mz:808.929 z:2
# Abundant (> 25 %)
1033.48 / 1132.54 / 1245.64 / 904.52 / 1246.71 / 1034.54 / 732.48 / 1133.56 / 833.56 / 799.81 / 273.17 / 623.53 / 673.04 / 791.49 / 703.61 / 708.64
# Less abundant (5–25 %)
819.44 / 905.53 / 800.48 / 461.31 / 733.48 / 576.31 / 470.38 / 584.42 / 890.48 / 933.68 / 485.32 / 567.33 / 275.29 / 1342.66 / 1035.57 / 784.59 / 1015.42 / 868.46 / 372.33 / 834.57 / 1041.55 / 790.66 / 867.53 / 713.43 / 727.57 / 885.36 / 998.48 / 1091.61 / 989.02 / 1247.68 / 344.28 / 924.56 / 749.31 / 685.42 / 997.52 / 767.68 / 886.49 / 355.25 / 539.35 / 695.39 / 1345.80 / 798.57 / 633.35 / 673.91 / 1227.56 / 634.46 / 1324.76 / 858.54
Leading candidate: SNAVLVEATGVDADKK [0.99]
Modified residues: none | Chemical formula: C68H117N19O26 | Calculated mass: 1615.8417 Da | Share of listed intensity explained: 74% | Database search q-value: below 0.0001 | Measured neutral mass: 1615.843 Da | Residues whose order the peaks leave open: S1-N2, G10-V11, A13-D14
Fragment annotation: y10 = 1033.48; y11 = 1132.54; y12 = 1245.64; y9 = 904.52; y12 iso1 = 1246.71; y10 iso1 = 1034.54; y7 = 732.48; y11 iso1 = 1133.56; y8 = 833.56; p-H2O++ = 799.81; b3 = 273.17; y12++ = 623.53; y13++ = 673.04; y14++ = 708.64; y9 iso1 = 905.53; y4 = 461.31; y7 iso1 = 733.48; y5 = 576.31; b6 = 584.42; b5 = 485.32; b6-NH3 = 567.33; y2 = 275.29; b14 = 1342.66; b8 = 784.59; b9-NH3 = 868.46; b4 = 372.33; y8 iso1 = 834.57; b11 = 1041.55; b9-H2O = 867.53; b7 = 713.43; b9 = 885.36; a4 = 344.28; b10-H2O = 924.56; a7 = 685.42; b4-NH3 = 355.25; b7-H2O = 695.39; b14-H2O = 1324.76

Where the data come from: The study covers Bathymodiolus thermophilus and Bathymodiolus azoricus. Sample details: material: gill tissue. Digestion of the proteins employed trypsin. Expect fragment mass errors of up to 0.5 m/z.